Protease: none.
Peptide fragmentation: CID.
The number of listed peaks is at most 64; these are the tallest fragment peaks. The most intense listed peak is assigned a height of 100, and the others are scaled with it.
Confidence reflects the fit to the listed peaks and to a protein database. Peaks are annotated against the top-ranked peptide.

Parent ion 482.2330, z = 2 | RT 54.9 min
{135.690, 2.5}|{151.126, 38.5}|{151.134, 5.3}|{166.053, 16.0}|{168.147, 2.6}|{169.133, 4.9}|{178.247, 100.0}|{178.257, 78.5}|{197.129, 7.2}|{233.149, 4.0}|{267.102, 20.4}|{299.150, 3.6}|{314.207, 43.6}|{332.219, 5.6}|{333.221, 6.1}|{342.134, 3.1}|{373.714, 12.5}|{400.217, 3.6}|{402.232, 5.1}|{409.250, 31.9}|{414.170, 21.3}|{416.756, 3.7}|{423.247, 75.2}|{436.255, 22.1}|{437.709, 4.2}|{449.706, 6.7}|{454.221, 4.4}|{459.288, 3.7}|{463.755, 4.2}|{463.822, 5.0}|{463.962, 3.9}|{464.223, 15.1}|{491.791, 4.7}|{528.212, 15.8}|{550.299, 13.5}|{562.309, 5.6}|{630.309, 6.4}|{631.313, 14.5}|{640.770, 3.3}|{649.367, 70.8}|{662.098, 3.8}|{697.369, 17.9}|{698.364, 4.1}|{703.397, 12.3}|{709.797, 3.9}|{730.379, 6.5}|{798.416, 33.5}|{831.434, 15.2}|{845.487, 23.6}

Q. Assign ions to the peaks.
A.
166.053	y(1)
267.102	y(2)
414.170	y(3)
436.255	b(5)
528.212	y(4)
550.299	b(6)
697.369	b(7)
798.416	b(8)

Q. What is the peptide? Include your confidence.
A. APGPINFTM[+15.9949]
Reliability: almost certain